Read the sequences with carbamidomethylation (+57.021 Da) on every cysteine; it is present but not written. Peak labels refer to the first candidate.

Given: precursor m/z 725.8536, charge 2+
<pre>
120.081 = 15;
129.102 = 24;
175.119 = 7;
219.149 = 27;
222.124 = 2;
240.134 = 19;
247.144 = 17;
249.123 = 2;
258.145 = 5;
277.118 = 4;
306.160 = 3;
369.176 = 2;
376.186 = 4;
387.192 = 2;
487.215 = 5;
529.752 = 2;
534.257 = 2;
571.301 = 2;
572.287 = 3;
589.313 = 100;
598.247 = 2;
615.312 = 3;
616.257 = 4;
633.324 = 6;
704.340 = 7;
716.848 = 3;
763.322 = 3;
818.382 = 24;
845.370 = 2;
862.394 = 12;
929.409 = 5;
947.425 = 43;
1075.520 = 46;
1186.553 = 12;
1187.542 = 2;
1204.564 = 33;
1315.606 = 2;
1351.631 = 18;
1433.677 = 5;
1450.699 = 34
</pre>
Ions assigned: 120.081 = F immonium | 175.119 = y1 | 219.149 = a2 | 240.134 = internal EK-H2O | 247.144 = b2 | 249.123 = internal FE-CO | 258.145 = internal EK | 277.118 = internal FE | 306.160 = y2 | 376.186 = b3 | 487.215 = internal KEND | 529.752 = y9-NH3 2+ | 534.257 = internal FEKE | 571.301 = y5-H2O | 572.287 = y5-NH3 | 589.313 = y5 | 615.312 = b5-H2O | 633.324 = b5 | 704.340 = y6 | 716.848 = prec-H2O 2+ | 818.382 = y7 | 845.370 = b7-NH3 | 862.394 = b7 | 929.409 = y8-H2O | 947.425 = y8 | 1075.520 = y9 | 1186.553 = y10-H2O | 1187.542 = y10-NH3 | 1204.564 = y10 | 1351.631 = y11 | 1450.699 = prec
Best match: VFEKENDPSVMR
Estimated confidence: 99%
Modifications: none | Elemental formula: C62H99N17O21S | Explained intensity: 91% | Cleavages seen: 9 of 11 | Taxon: Homo sapiens | Observed mass: 1449.693 Da | Termini: one end was not made by the enzyme | Residues the ladder does not order: P8-V10

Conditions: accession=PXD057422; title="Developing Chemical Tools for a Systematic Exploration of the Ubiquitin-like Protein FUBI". The biological material was derived from Homo sapiens. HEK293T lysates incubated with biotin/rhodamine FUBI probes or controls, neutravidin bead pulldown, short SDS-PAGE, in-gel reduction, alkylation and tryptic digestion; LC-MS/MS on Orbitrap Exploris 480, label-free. The proteins underwent trypsin digestion. Acquisition instrument: Orbitrap Exploris 480. The software merged each recognised isotope cluster into one peak at charge 1.